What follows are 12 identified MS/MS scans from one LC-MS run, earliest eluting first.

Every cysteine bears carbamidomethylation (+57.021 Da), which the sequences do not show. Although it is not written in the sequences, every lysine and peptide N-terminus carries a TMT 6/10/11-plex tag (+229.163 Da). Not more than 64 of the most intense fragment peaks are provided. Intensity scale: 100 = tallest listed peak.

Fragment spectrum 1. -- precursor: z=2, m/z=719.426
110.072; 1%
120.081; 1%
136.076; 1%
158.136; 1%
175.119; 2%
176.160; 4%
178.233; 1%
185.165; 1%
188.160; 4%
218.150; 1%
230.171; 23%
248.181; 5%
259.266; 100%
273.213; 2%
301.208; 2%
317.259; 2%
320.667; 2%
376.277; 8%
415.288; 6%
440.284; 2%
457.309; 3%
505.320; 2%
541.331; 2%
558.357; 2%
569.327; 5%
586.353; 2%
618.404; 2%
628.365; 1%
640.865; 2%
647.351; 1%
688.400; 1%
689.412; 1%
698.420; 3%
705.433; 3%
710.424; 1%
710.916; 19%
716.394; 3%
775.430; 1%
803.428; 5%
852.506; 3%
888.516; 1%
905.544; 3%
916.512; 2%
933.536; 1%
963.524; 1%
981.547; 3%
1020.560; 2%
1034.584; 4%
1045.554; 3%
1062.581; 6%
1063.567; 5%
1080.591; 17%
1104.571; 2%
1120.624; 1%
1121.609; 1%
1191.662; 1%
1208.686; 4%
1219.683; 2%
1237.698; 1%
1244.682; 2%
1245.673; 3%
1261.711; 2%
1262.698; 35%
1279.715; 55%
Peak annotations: {"y1 +K": 376.277, "y2 +E": 505.320, "y3 +L": 618.404, "y4 +S": 705.433, "y5 +F": 852.506, "y6 +E": 981.547, "y7^2 +R": 569.327, "b1 +A": 301.208, "b2 +R": 457.309, "b3 +E": 586.353, "b6 +FSL": 933.536, "b7 +E": 1062.581, "y7-17": 1120.624, "b2-17": 440.284, "b4-17": 716.394, "b5-17": 803.428, "b6-17": 916.512, "b7-17": 1045.554, "a1": 273.213, "a3": 558.357, "a6": 905.544, "a7": 1034.584, "precursor-18^2": 710.424, "precursor-17^2": 710.916, "Imm-F": 120.081, "tag ion": 230.171}
Assignment: AREFSLEK 0.99
Explained intensity: 29%
Bond coverage: 7 of 7
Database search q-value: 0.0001
From protein: Elongation factor G (fusA, P80868)
Position in protein: 2-9

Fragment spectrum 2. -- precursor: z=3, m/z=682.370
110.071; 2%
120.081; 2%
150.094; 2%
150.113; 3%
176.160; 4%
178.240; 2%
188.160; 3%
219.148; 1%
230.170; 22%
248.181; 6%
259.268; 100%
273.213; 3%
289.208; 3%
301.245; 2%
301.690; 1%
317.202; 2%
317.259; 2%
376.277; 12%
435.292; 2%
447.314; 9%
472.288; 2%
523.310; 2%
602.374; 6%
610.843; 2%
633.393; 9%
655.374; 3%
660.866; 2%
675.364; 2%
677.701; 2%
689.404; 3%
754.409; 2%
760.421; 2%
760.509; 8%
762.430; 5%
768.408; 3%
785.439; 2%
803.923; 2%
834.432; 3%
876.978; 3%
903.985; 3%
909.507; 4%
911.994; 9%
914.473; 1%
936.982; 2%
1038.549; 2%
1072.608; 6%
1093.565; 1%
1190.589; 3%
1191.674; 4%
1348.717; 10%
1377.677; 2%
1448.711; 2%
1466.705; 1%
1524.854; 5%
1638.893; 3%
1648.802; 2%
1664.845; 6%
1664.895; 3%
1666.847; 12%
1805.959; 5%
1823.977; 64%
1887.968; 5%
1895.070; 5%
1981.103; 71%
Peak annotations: {"y1 +K": 376.277, "y2 +A": 447.314, "y3 +W": 633.393, "y4 +E": 762.430, "y5 +F": 909.507, "y6 +E": 1038.549, "y8 +KE": 1524.854, "b1 +S": 317.202, "y8-17^2": 754.409, "b6-64": 1072.608, "b8-64": 1348.717, "a1": 289.208, "Imm-F": 120.081, "tag ion": 230.170}
Assignment: SGM(ox)KEEFEWAK 0.90
Explained intensity: 19%
Bond coverage: 8 of 10
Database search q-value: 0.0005
From protein: Agmatinase (speB, P70999)
Position in protein: 174-184

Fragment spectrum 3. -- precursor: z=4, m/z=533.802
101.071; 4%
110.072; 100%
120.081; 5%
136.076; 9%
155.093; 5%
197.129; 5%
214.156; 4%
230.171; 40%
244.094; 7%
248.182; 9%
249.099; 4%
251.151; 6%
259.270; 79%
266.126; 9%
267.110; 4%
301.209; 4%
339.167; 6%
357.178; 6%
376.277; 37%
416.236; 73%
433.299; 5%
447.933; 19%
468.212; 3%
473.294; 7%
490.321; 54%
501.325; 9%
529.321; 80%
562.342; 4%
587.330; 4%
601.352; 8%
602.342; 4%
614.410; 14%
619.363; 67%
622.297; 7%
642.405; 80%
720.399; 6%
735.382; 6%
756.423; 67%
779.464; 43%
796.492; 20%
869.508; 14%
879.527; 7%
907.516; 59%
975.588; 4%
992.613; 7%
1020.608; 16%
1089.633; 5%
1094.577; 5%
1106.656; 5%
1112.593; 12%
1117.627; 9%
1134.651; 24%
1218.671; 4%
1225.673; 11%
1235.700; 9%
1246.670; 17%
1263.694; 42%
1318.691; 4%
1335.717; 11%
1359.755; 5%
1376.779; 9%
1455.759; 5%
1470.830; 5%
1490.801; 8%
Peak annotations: {"y1 +K": 376.277, "y2 +N": 490.321, "y3 +E": 619.363, "y4 +H": 756.423, "y5 +L": 869.508, "y7 +NE": 1112.593, "y8 +I": 1225.673, "y10 +HQ": 1490.801, "b1 +A": 301.209, "b2 +D": 416.236, "b3 +L": 529.321, "b4 +I": 642.405, "b5 +H": 779.464, "b6 +Q": 907.516, "b7 +I": 1020.608, "b8 +N": 1134.651, "b9 +E": 1263.694, "b10 +L": 1376.779, "y2-17": 473.294, "y3-18": 601.352, "y3-17": 602.342, "y7-18": 1094.577, "y9-18": 1335.717, "b8-17": 1117.627, "b9-17": 1246.670, "b10-17": 1359.755, "a3": 501.325, "a4": 614.410, "a6": 879.527, "a7": 992.613, "a8": 1106.656, "a9": 1235.700, "internal NE": 244.094, "internal HE-18": 249.099, "internal IH": 251.151, "internal HQ": 266.126, "internal HE": 267.110, "internal INE-18": 339.167, "internal INE": 357.178, "Imm-Q": 101.071, "Imm-H": 110.072, "tag ion": 230.171}
Assignment: ADLIHQINELHENK 0.99
Explained intensity: 82%
Bond coverage: 13 of 13
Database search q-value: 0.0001
From protein: Glycerol-3-phosphate dehydrogenase [NAD(P)+] (gpsA, P46919)
Position in protein: 34-47

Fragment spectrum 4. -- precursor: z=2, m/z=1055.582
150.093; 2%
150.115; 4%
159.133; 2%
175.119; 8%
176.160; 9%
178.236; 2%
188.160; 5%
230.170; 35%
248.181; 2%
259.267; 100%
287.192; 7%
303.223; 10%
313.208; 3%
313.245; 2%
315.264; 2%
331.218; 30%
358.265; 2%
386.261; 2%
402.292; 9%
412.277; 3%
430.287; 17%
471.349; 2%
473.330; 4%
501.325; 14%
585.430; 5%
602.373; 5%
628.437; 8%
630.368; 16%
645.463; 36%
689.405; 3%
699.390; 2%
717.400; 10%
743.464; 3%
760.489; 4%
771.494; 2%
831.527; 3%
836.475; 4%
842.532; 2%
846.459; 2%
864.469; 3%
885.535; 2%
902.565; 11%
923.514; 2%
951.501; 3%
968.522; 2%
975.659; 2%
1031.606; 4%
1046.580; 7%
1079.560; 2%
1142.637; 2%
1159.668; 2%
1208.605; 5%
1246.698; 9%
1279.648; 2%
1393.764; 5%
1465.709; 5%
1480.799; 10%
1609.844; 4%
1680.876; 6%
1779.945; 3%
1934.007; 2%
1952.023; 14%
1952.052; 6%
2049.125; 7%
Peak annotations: {"y1 +R": 175.119, "y3 +KL": 645.463, "y4 +D": 760.489, "y5 +A": 831.527, "y6 +A": 902.565, "y7 +E": 1031.606, "y8 +Q": 1159.668, "y9 +S": 1246.698, "y10 +F": 1393.764, "y11 +S": 1480.799, "y12 +E": 1609.844, "y13 +A": 1680.876, "y14 +V": 1779.945, "b1 +T": 331.218, "b2 +V": 430.287, "b3 +A": 501.325, "b4 +E": 630.368, "b5 +S": 717.400, "b6 +F": 864.469, "b7 +S": 951.501, "b8 +Q": 1079.560, "b9 +E": 1208.605, "b10 +A": 1279.648, "b12 +AD": 1465.709, "b14^2 +KL": 968.522, "y3-17": 628.437, "y4-17": 743.464, "y6-17": 885.535, "y8-17": 1142.637, "b2-18": 412.277, "b5-18": 699.390, "b6-18": 846.459, "a1": 303.223, "a2": 402.292, "a3": 473.330, "a4": 602.373, "a5": 689.405, "a6": 836.475, "precursor-18^2": 1046.580, "internal KL": 471.349, "tag ion": 230.170}
Assignment: TVAESFSQEAADKLR 0.99
Explained intensity: 64%
Bond coverage: 13 of 14
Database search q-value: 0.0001
From protein: Triosephosphate isomerase (tpiA, P27876)
Position in protein: 193-207

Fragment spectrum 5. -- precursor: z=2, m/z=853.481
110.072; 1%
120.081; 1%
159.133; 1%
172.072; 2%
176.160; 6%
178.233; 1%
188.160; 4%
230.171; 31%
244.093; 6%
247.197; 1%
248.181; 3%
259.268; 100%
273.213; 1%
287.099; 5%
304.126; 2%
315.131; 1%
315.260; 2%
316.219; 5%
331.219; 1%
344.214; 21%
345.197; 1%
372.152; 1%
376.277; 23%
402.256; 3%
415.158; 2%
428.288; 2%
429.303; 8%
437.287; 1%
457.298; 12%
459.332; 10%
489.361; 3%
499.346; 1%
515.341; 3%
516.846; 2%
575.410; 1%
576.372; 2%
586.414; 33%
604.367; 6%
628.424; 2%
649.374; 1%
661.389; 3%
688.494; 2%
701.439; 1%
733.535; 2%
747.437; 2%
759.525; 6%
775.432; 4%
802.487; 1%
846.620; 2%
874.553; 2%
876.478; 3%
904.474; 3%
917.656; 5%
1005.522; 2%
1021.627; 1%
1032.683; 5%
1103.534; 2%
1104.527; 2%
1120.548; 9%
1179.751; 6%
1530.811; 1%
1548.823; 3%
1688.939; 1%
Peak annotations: {"y1 +K": 376.277, "y2 +I": 489.361, "y3 +P": 586.414, "y4 +D": 701.439, "y5 +T": 802.487, "b1 +N": 344.214, "b2 +L": 457.298, "b3 +F": 604.367, "b4 +G": 661.389, "b5 +N": 775.432, "b6 +E": 904.474, "b7 +T": 1005.522, "b8 +D": 1120.548, "a1": 316.219, "a2": 429.303, "a3": 576.372, "a5": 747.437, "a6": 876.478, "Imm-F": 120.081, "tag ion": 230.171}
Assignment: NLFGNETDPIK 0.99
Explained intensity: 45%
Bond coverage: 10 of 10
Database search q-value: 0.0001
From protein: UPF0111 protein YkaA (ykaA, O34454)
Position in protein: 162-172

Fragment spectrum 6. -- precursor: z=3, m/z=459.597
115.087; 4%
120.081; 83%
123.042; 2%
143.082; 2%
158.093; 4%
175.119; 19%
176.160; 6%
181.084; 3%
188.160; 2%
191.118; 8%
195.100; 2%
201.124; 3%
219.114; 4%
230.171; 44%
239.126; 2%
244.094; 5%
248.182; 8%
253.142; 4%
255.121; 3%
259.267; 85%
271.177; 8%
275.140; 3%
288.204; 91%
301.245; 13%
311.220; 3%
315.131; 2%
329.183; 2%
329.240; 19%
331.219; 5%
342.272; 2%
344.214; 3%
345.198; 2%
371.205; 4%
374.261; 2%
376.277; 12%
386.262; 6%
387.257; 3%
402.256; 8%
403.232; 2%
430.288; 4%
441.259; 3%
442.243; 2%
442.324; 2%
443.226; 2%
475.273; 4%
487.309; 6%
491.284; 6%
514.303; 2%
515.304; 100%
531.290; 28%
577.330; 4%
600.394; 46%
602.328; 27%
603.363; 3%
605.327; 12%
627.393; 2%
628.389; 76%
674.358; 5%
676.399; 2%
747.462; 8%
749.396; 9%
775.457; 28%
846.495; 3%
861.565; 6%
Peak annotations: {"y1 +R": 175.119, "y2 +I": 288.204, "y3 +D": 403.232, "y5 +AG": 531.290, "y6 +A": 602.328, "y7 +F": 749.396, "b1 +V": 329.240, "b3 +EG": 515.304, "b4 +I": 628.389, "b5 +F": 775.457, "b6 +A": 846.495, "y1-17": 158.093, "y2-17": 271.177, "y4-18": 442.243, "y4-17": 443.226, "a1": 301.245, "a2": 430.288, "a3": 487.309, "a4": 600.394, "a5": 747.462, "internal AA-28": 115.087, "internal AA": 143.082, "internal FA-28": 191.118, "internal FA": 219.114, "internal AGD": 244.094, "internal AAGD": 315.131, "Imm-F": 120.081, "tag ion": 230.171}
Assignment: VEGIFAAGDIR 0.98
Explained intensity: 74%
Bond coverage: 8 of 10
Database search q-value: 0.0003
From protein: Thioredoxin reductase (trxB, P80880)
Position in protein: 270-280

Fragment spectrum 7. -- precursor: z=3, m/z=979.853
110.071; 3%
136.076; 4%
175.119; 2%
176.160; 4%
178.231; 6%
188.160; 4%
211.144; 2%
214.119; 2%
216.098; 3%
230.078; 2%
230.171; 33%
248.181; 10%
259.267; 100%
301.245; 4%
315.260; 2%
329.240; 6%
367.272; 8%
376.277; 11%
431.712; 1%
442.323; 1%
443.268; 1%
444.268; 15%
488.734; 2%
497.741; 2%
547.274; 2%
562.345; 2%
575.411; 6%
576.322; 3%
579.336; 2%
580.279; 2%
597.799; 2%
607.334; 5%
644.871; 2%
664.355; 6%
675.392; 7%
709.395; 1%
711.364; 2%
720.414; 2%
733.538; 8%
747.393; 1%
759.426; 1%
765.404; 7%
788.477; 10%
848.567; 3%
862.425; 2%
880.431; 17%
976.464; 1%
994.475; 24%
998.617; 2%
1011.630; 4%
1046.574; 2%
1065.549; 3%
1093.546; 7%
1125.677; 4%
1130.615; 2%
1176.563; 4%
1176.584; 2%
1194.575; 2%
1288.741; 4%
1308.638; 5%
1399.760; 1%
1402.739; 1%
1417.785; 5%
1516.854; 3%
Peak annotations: {"y1 +K": 376.277, "y2 +K": 733.538, "y2^2": 367.272, "y3 +D": 848.567, "y4 +Y": 1011.630, "y5 +N": 1125.677, "y6 +Y": 1288.741, "y6^2": 644.871, "y7 +E": 1417.785, "y7^2": 709.395, "y8 +V": 1516.854, "b1 +V": 329.240, "b2 +D": 444.268, "b3 +Y": 607.334, "b4 +G": 664.355, "b5 +T": 765.404, "y7-18": 1399.760, "b5-18": 747.393, "b6-17": 862.425, "b7-17": 976.464, "b9-17": 1176.584, "b11-18": 1402.739, "a1": 301.245, "a3": 579.336, "Imm-Y": 136.076, "tag ion": 230.171}
Assignment: VDYGTNNVTNLVEYNYDKK with an M+1 precursor 0.90
Explained intensity: 36%
Bond coverage: 13 of 18

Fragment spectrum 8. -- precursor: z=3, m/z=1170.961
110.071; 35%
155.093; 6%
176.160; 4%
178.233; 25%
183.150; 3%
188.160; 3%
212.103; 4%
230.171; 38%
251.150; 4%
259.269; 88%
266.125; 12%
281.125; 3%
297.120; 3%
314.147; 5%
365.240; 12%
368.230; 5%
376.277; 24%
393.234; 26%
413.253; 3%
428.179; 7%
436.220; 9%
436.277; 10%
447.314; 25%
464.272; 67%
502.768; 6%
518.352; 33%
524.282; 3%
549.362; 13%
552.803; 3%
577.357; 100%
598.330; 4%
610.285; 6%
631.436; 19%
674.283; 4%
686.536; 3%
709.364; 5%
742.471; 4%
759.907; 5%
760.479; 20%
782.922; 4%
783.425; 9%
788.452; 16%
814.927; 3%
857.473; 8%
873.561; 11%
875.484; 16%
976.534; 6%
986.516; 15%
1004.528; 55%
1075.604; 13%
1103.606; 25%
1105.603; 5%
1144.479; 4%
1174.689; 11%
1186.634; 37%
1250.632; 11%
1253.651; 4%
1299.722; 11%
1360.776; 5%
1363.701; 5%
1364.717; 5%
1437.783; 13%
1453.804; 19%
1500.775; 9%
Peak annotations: {"y1 +K": 376.277, "y2 +A": 447.314, "y3 +A": 518.352, "y4 +I": 631.436, "y5 +E": 760.479, "y6 +I": 873.561, "y9 +ATE": 1174.689, "b1 +Y": 393.234, "b2 +A": 464.272, "b3 +L": 577.357, "b5 +PN": 788.452, "b6 +S": 875.484, "b7 +E": 1004.528, "b8 +V": 1103.606, "b9 +M(ox)": 1250.632, "b11 +IH": 1500.775, "b12^2 +Q": 814.927, "y5-18": 742.471, "b6-18": 857.473, "b7-18": 986.516, "b9-64": 1186.634, "b10-64": 1299.722, "a1": 365.240, "a2": 436.277, "a3": 549.362, "a7": 976.534, "a8": 1075.604, "internal PN": 212.103, "internal IH": 251.150, "internal HQ": 266.125, "internal QGQ": 314.147, "internal PNSE": 428.179, "internal PLGGAQ": 524.282, "internal PNSEVM(ox)": 674.283, "Imm-H": 110.071, "tag ion": 230.171}
Assignment: YALPNSEVM(ox)IHQPLGGAQGQATEIEIAAK 0.99
Explained intensity: 73%
Bond coverage: 17 of 28
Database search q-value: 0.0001
From protein: ATP-dependent Clp protease proteolytic subunit (clpP, P80244)
Position in protein: 113-141

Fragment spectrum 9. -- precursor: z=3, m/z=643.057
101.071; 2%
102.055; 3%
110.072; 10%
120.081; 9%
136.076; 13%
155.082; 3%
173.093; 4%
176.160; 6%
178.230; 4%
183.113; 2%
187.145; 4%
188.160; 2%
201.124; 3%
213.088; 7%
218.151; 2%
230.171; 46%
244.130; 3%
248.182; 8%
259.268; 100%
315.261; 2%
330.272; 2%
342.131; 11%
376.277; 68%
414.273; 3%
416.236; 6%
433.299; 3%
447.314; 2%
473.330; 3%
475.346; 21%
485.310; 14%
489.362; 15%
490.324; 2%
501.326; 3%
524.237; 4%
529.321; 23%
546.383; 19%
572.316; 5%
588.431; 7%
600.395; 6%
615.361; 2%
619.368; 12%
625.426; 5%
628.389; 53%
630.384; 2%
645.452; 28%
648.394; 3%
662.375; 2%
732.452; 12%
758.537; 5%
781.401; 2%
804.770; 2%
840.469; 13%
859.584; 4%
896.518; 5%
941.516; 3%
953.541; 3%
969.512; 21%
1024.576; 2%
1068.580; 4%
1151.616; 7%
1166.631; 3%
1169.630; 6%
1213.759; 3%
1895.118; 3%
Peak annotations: {"y1 +K": 376.277, "y2 +V": 475.346, "y3 +I": 588.431, "y4 +G": 645.452, "y5 +I": 758.537, "y6 +T": 859.584, "b2 +GE": 416.236, "b3 +L": 529.321, "b4 +V": 628.389, "b6 +PD": 840.469, "b7 +E": 969.512, "b8 +V": 1068.580, "b9 +T": 1169.630, "b9-18": 1151.616, "a3": 501.326, "a4": 600.395, "a7": 941.516, "internal VT-18": 183.113, "internal VT": 201.124, "internal PD": 213.088, "internal PDE": 342.131, "Imm-E": 102.055, "tag ion": 230.171}
Assignment: GELVPDEVTIGIVK 0.99
Explained intensity: 53%
Bond coverage: 11 of 13
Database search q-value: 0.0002
From protein: Adenylate kinase (adk, P16304)
Position in protein: 56-69

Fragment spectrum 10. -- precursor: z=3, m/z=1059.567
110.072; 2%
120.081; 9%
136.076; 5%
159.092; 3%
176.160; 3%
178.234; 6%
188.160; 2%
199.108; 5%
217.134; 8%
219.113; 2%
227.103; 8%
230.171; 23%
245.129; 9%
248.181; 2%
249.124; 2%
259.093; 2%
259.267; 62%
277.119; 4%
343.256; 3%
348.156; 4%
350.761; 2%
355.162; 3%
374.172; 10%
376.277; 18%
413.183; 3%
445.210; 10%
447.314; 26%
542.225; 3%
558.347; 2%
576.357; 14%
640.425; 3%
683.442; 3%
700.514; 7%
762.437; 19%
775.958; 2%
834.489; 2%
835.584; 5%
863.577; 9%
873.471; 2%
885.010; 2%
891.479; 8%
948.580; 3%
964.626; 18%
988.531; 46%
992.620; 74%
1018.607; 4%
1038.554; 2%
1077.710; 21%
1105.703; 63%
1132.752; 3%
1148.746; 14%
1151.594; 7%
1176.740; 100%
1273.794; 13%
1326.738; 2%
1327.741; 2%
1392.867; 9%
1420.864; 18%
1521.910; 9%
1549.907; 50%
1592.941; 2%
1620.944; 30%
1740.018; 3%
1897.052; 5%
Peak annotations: {"y1 +K": 376.277, "y2 +A": 447.314, "y3 +E": 576.357, "y4 +W": 762.437, "y5 +E": 891.479, "y6 +P": 988.531, "y7 +Y": 1151.594, "b1 +L": 343.256, "b2 +K": 700.514, "b2^2": 350.761, "b3 +Y": 863.577, "b4 +E": 992.620, "b5 +L": 1105.703, "b6 +A": 1176.740, "b7 +P": 1273.794, "b8 +F": 1420.864, "b9 +E": 1549.907, "b10 +A": 1620.944, "b12 +FE": 1897.052, "y3-18": 558.347, "y5-18": 873.471, "a3": 835.584, "a4": 964.626, "a5": 1077.710, "a6": 1148.746, "a8": 1392.867, "a9": 1521.910, "a10": 1592.941, "internal PE-28": 199.108, "internal PF-28": 217.134, "internal AF": 219.113, "internal PE": 227.103, "internal PF": 245.129, "internal FE-28": 249.124, "internal EE": 259.093, "internal FE": 277.119, "internal FEA": 348.156, "internal PFE": 374.172, "internal PEW": 413.183, "internal APFE": 445.210, "internal PEWE": 542.225, "Imm-F": 120.081, "Imm-Y": 136.076, "Imm-W": 159.092, "tag ion": 230.171}
Assignment: LKYELAPFEAFEEYPEWEAK 0.99
Explained intensity: 87%
Bond coverage: 18 of 19
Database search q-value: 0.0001
From protein: Aminopeptidase AmpS (ampS, P39762)
Position in protein: 67-86

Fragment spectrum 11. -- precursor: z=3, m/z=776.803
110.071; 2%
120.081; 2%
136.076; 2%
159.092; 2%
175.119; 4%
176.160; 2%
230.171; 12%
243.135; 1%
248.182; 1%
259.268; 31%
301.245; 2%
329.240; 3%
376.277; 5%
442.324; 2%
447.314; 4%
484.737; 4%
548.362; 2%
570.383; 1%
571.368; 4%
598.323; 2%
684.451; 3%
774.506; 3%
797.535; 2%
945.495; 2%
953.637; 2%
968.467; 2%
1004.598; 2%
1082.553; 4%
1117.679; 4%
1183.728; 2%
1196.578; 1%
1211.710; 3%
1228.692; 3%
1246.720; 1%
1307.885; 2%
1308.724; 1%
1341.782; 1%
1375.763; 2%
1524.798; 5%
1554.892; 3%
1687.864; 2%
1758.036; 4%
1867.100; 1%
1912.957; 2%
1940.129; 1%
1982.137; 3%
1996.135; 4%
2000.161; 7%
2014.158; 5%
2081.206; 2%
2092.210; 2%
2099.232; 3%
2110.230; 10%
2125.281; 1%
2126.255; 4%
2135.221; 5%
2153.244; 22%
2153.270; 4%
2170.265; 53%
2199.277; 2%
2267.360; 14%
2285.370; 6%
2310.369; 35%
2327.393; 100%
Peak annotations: {"y1 +R": 175.119, "y4 +IKE": 774.506, "y6 +TE": 1004.598, "y7 +L": 1117.679, "y8 +E": 1246.720, "y9 +E": 1375.763, "y12 +IIR": 1758.036, "y14 +LE": 2000.161, "b1 +V": 329.240, "b2 +L": 442.324, "b3 +E": 571.368, "b4 +I": 684.451, "b5 +I": 797.535, "b6 +R": 953.637, "b11": 1554.892, "y14-18": 1982.137, "a1": 301.245, "tag ion": 230.171}
Assignment: VLEIIREELTEIKER 0.90
Explained intensity: 14%
Bond coverage: 11 of 14
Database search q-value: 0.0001
From protein: DNA gyrase subunit A (gyrA, P05653)
Position in protein: 464-478

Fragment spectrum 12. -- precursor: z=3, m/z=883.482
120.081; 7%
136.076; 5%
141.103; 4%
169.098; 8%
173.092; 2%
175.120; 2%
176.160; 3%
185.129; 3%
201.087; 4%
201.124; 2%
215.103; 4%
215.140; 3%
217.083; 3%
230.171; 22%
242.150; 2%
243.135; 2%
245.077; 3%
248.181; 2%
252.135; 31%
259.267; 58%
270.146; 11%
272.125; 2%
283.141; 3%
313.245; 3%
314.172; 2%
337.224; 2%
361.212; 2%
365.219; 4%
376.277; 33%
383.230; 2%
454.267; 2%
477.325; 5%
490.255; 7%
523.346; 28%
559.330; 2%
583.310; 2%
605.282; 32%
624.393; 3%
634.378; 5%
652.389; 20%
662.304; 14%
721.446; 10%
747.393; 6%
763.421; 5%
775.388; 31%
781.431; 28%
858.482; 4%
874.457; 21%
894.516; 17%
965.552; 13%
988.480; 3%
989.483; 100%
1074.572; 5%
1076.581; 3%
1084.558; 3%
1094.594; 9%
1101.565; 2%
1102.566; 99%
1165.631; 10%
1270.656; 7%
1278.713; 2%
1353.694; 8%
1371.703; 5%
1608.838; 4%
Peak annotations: {"y1 +K": 376.277, "y2 +F": 523.346, "y3 +E": 652.389, "y4 +E": 781.431, "y5 +L": 894.516, "y6 +A": 965.552, "y7 +E": 1094.594, "y8 +A": 1165.631, "y9 +L": 1278.713, "b1 +M": 361.212, "b2 +E": 490.255, "y3-18": 634.378, "y4-18": 763.421, "y7-18": 1076.581, "b8-17": 1084.558, "b11-17": 1353.694, "internal PAT-18": 252.135, "internal PAT": 270.146, "internal AEA": 272.125, "internal LAE": 314.172, "internal LPAT": 383.230, "internal PATLA": 454.267, "internal PATLAE": 583.310, "Imm-F": 120.081, "tag ion": 230.171}
Assignment: MENGIVDLPATLAEALEEFK 0.99
Explained intensity: 37%
Bond coverage: 11 of 19
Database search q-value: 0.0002
From protein: Glutamine synthetase (glnA, P12425)
Position in protein: 381-400

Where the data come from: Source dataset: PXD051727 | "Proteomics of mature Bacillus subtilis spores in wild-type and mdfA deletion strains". The sample comes from Bacillus subtilis PY79. The digest was prepared with trypsin. The spectra were recorded on Orbitrap Fusion.